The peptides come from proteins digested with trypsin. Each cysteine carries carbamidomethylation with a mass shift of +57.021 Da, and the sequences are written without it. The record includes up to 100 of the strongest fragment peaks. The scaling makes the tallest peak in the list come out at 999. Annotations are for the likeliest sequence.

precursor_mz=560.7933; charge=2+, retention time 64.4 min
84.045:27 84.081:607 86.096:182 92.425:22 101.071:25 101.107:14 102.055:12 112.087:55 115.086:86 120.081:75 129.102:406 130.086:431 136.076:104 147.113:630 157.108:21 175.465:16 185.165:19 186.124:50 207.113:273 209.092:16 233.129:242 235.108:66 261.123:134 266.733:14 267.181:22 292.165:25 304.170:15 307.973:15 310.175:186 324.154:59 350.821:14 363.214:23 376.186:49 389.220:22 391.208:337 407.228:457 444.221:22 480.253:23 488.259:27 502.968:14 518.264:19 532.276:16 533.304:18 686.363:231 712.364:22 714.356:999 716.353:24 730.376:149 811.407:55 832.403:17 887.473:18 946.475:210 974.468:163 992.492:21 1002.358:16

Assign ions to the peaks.
147.113 = y1 +K, 310.175 = y2 +Y, 407.228 = y3 +P, 730.376 = y6 +PPE, 235.108 = b2 +SF, 391.208 = b3 +R, 488.259 = b4 +P, 714.356 = b6 +PE, 811.407 = b7 +P, 974.468 = b8 +Y, 129.102 = y1-H2O, 130.086 = y1-NH3, 292.165 = y2-H2O, 389.220 = y3-H2O, 518.264 = y4-H2O, 712.364 = y6-H2O, 207.113 = a2, 363.214 = a3, 686.363 = a6, 946.475 = a8, 233.129 = internal PY-CO, 261.123 = internal PY, 324.154 = internal PPE, 480.253 = internal RPPE, 84.045 = immonium E-H2O, 84.081 = immonium K-NH3, 101.107 = immonium K, 102.055 = immonium E, 112.087 = immonium R-NH3, 120.081 = immonium F, 136.076 = immonium Y

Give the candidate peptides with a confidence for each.
1) SFRPPEPYK (prob. 99%)